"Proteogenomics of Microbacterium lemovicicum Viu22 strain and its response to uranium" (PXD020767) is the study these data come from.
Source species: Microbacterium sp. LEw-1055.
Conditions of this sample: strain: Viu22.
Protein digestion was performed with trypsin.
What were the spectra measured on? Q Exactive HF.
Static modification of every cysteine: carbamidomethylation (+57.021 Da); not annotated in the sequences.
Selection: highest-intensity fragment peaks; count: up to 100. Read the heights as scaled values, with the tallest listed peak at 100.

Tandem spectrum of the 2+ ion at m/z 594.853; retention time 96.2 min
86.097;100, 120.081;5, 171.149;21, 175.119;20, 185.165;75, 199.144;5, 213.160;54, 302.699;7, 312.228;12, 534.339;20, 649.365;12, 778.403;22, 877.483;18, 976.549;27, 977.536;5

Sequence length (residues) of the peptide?
Length: 10 residues.

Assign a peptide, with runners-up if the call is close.
IVVVEDFVLR - 99%

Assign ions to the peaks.
86.097 (immonium L/I) | 120.081 (immonium F) | 171.149 (internal VV-28) | 175.119 (y1) | 185.165 (a2) | 199.144 (internal VV) | 213.160 (b2) | 312.228 (b3) | 534.339 (y4) | 649.365 (y5) | 778.403 (y6) | 877.483 (y7) | 976.549 (y8)

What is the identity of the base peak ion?
Peak at m/z 86.097, assigned immonium L/I: the immonium ion of leucine or isoleucine.

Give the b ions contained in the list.
b2 and b3.